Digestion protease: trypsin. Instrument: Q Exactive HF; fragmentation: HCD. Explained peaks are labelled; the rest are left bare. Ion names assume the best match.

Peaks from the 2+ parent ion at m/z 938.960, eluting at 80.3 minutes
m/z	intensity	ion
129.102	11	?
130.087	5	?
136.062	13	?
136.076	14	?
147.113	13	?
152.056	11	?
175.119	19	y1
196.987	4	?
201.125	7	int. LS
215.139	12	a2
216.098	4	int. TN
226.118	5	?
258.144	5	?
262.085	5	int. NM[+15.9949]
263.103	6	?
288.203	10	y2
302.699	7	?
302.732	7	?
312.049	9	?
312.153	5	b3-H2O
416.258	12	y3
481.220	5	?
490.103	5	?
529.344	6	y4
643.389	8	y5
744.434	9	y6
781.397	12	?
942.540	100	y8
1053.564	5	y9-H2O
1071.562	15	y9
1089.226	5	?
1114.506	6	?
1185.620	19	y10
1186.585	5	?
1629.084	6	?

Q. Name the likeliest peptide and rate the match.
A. ELSTNM[+15.9949]NEPTTNIQIR
How sure: 99%

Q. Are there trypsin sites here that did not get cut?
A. The peptide contains none.

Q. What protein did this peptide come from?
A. UBX domain-containing protein 2 (ubxn-2, Q9N2W5, Caenorhabditis elegans), residues 213 to 228.